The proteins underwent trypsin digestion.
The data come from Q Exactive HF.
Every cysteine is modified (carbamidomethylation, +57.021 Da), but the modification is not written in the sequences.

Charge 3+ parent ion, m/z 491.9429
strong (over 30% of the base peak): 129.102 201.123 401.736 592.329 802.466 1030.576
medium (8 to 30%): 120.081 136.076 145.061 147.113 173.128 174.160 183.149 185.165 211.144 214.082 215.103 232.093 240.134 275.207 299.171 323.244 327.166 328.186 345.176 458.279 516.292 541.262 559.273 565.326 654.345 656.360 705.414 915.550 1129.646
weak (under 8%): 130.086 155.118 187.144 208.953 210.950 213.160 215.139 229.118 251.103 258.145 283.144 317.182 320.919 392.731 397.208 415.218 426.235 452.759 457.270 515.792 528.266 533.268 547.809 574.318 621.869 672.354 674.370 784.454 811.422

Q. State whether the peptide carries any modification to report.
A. No, none to report.

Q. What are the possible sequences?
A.
- SGSLVDLPITSEKK (0.99)

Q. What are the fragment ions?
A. {"147.113": "y1", "275.207": "y2", "592.329": "y5", "705.414": "y6", "802.466": "y7", "401.736": "y7²⁺", "915.550": "y8", "458.279": "y8²⁺", "1030.576": "y9", "515.792": "y9²⁺", "1129.646": "y10", "565.326": "y10²⁺", "621.869": "y11²⁺", "145.061": "b2", "232.093": "b3", "345.176": "b4", "559.273": "b6", "672.354": "b7", "129.102": "y1-H2O", "130.086": "y1-NH3", "574.318": "y5-H2O", "784.454": "y7-H2O", "392.731": "y7-H2O²⁺", "214.082": "b3-H2O", "327.166": "b4-H2O", "426.235": "b5-H2O", "541.262": "b6-H2O", "654.345": "b7-H2O", "317.182": "a4", "173.128": "int SL-CO", "183.149": "int LP-CO", "185.165": "int LV-CO", "187.144": "int IT-CO", "201.123": "int SL", "211.144": "int LP", "213.160": "int LV", "215.103": "int VD", "215.139": "int IT", "229.118": "int DL", "240.134": "int EK-H2O", "258.145": "int EK", "328.186": "int LVD", "415.218": "int SLVD", "528.266": "int PITSE", "656.360": "int PITSEK"}

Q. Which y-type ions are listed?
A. y1, y2, y5, y6, y7, y8, y9, y10 and y11.